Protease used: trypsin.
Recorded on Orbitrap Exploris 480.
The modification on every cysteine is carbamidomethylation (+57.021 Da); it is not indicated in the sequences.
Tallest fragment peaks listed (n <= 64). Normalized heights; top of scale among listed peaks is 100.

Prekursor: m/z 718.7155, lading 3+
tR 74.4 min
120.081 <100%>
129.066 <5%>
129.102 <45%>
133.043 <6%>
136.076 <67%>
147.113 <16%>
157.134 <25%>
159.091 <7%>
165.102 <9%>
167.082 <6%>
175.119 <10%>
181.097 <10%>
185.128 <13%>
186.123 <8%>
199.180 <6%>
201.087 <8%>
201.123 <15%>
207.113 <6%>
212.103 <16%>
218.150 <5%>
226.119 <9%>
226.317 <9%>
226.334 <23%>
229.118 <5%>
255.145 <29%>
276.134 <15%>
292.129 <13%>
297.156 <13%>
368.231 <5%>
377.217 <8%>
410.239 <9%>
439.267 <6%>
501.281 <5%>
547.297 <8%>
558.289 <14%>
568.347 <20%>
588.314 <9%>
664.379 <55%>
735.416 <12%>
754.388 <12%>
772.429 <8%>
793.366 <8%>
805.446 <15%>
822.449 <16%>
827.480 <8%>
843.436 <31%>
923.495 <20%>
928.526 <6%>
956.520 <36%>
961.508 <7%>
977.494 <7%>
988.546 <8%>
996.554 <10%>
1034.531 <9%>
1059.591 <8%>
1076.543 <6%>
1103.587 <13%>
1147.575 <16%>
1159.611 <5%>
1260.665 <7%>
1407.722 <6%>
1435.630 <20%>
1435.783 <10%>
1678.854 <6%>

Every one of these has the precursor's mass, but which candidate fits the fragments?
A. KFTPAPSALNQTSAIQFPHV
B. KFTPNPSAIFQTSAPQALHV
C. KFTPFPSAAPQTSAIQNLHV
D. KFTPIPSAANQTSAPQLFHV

B fits best. Ion matches (b and y): 2 for A, 12 for B, 3 for C and 2 for D.

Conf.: 99%
Labelled peaks: 120.081: imm F; 664.379: y6; 956.520: b9; 843.436: b8; 255.145: y2; 923.495: y9; 822.449: y8; 297.156: APQ internal; 1103.587: b10; 735.416: y7; 754.388: b7-H2O; 588.314: b5; 1034.531: y10-NH3; 410.239: PQAL internal; 547.297: PQALH internal; 377.217: b3; 439.267: y4; 928.526: a9; 368.231: y3
Likely co-fragmented peptide: ALYQAEAFIADFKQPNEAK/3 at m/z 718.70, with 147.113: y1; 185.128: b2; 218.150: y2; 558.289: y5; 961.508: y8; 1076.543: y9; 1147.575: y10; 1260.665: y11; 1407.722: y12; 1678.854: y15